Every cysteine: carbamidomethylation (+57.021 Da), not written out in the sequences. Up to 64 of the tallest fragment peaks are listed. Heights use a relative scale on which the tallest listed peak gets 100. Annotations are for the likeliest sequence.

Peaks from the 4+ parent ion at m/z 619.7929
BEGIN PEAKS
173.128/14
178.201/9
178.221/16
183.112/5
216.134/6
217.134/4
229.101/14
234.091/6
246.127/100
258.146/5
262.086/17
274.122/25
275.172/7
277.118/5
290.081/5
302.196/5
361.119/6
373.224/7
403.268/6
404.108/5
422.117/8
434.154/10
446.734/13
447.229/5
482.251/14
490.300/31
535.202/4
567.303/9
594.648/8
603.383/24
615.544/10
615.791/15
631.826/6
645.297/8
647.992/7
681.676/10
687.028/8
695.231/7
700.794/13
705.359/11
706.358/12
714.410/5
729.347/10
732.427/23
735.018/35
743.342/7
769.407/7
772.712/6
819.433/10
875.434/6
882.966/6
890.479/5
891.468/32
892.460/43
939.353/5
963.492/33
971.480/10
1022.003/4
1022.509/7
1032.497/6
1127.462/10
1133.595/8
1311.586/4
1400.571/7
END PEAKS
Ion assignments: 275.17: y2; 403.27: y3; 490.30: y4; 603.38: y5; 302.20: y5^2; 732.43: y6; 892.46: y7; 446.73: y7^2; 963.49: y8; 482.25: y8^2; 1133.60: y10; 567.30: y10^2; 631.83: y11^2; 705.36: y12^2; 769.41: y13^2; 891.47: y15^2; 594.65: y15^3; 971.48: y16^2; 647.99: y16^3; 1022.00: y17^2; 681.68: y17^3; 735.02: y18^3; 772.71: y19^3; 274.12: b2; 434.15: b3; 535.20: b4; 695.23: b5; 939.35: b7; 1400.57: b11; 700.79: b11^2; 258.15: y2-NH3; 714.41: y6-H2O; 875.43: y7-NH3; 246.13: a2; 216.13: internal-SK; 234.09: internal-CT-CO; 262.09: internal-CT; 277.12: internal-FE; 290.08: internal-CE; 361.12: internal-ACE; 373.22: internal-PFK; 404.11: internal-CTC-H2O; 422.12: internal-CTC; 706.36: internal-PFKFEG; 1022.51: y17^2 M+1
Possible sequences:
* CLCTCPFKFEGIACEISKQK (prob. 99%)
Mods: only the fixed ones | Elemental formula: C106H170N28O32S4 | Mass error: +0.2 ppm | Intensity explained: 79% | Taxon: Macaca mulatta | Observed mass: 2475.142 Da | Order not shown by the fragments: P6-F7, Q19-K20

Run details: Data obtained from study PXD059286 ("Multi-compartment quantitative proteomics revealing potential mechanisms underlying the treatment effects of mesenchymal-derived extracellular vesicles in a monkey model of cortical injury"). Species of origin: Macaca mulatta. Sample details: material: depleted plasma; health: cortical injury of primary motor cortex; time: 14 days after injury (before second infusion). Proteins were subjected to digestion with trypsin. Run on Orbitrap Fusion Lumos, fragmented with HCD.